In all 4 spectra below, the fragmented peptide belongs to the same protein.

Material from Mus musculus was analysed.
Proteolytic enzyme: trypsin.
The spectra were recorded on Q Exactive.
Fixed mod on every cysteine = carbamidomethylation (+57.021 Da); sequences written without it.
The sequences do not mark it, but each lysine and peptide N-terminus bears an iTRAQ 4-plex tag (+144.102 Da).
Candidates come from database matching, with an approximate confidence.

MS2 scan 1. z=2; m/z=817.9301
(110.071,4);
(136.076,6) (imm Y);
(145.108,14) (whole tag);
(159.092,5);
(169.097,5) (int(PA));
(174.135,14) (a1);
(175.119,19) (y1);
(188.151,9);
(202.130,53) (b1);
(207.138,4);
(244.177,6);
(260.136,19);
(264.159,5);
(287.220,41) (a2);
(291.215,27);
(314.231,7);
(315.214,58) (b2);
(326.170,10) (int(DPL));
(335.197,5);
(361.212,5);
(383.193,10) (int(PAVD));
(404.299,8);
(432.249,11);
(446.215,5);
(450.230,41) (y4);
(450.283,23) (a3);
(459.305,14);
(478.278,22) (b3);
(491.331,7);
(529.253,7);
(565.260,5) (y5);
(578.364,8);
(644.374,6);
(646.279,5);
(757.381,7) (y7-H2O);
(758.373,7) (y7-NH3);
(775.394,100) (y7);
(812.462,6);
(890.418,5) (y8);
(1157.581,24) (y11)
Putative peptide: GIYPAVDPLDSTSR [99%]

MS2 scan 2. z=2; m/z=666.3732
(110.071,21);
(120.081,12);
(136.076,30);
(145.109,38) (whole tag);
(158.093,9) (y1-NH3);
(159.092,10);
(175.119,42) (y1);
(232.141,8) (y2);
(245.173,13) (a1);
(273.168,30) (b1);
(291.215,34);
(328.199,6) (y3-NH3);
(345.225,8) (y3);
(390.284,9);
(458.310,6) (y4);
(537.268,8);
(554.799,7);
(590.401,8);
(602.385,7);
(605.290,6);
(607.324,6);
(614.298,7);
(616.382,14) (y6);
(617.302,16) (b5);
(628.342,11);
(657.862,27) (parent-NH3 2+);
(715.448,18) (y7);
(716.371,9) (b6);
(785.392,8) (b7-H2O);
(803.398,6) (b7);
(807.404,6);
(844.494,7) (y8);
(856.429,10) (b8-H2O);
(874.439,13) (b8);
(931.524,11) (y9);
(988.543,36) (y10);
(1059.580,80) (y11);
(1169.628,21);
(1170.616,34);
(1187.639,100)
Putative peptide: QAGSEVSALLGR [99%]

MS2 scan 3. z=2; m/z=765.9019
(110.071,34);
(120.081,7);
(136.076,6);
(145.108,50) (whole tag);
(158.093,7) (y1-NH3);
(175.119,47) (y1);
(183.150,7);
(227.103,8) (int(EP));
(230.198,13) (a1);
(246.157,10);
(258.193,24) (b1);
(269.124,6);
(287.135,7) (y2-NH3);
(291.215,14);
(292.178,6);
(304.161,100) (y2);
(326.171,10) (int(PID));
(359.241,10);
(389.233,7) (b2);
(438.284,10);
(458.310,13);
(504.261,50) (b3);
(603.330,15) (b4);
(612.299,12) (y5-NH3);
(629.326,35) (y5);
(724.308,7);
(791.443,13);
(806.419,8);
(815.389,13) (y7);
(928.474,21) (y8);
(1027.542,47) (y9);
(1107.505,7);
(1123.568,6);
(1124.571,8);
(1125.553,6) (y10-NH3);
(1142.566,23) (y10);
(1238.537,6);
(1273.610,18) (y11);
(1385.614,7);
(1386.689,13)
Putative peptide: IMN[Deamidated]VIGEPIDER [99%]

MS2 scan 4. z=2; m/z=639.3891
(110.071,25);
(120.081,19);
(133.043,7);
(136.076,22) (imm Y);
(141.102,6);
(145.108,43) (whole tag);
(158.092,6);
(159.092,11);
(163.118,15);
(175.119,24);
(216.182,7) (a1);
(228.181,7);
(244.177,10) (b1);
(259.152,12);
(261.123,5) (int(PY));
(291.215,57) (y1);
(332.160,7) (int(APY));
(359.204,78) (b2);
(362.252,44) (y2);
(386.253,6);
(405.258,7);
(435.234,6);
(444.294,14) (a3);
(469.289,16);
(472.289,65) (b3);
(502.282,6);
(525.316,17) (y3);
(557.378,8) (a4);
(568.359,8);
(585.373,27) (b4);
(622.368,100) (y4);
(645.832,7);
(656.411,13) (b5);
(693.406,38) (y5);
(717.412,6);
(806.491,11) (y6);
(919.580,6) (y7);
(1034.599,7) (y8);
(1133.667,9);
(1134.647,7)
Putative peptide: VDLLAPYAK [99%]

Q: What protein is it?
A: ATP synthase F(1) complex catalytic subunit beta, mitochondrial (Atp5f1b, P56480).

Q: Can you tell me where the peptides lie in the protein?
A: IMNVIGEPIDER (144-155), VDLLAPYAK (190-198), QAGSEVSALLGR (313-324), GIYPAVDPLDSTSR (393-406).

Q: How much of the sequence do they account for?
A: In residues: 47 of 529, or 9%.